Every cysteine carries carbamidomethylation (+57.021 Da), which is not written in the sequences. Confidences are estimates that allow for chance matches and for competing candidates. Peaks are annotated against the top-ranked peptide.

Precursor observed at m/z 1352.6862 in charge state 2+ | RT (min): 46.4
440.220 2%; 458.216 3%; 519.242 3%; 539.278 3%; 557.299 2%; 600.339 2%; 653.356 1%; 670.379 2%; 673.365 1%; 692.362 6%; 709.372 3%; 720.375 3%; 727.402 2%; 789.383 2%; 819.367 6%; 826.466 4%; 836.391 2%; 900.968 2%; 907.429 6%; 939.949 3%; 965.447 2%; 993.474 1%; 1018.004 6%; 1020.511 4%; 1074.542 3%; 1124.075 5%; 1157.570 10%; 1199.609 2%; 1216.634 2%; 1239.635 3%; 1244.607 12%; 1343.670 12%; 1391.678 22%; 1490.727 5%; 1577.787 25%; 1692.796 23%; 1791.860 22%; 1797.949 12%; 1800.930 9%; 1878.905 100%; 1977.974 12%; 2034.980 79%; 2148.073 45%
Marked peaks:
mz,ion
440.220,b_4-H2O
458.216,b_4
519.242,y_4
539.278,b_5-H2O
557.299,b_5
653.356,b_6-NH3
670.379,b_6
727.402,b_7
789.383,y_13++
819.367,y_6-NH3
826.466,b_8
836.391,y_6
907.429,y_7
939.949,y_16++
1018.004,y_18++
1020.511,y_8
1074.542,y_19++
1124.075,y_20++
1157.570,y_9
1199.609,b_22-NH3++
1244.607,y_10
1343.670,precursor-H2O++
1391.678,y_11
1490.727,y_12
1577.787,y_13
1692.796,y_14
1791.860,y_15
1797.949,b_17
1878.905,y_16
1977.974,y_17
2034.980,y_18
2148.073,y_19
Putative peptide: LNTEVLGVSVDSVFSHLAW[Dioxidation]VQTDR [80%]; else anything else [20%]
Measured neutral mass: 2703.358 Da

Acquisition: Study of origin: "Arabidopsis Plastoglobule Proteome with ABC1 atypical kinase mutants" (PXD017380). Species: Arabidopsis thaliana. Recorded for this sample: strain: Col-0; time: 2.5 weeks growth; medium: soil, 16 hour photoperiod. Protein cleavage by trypsin. The measurements were made on Q Exactive.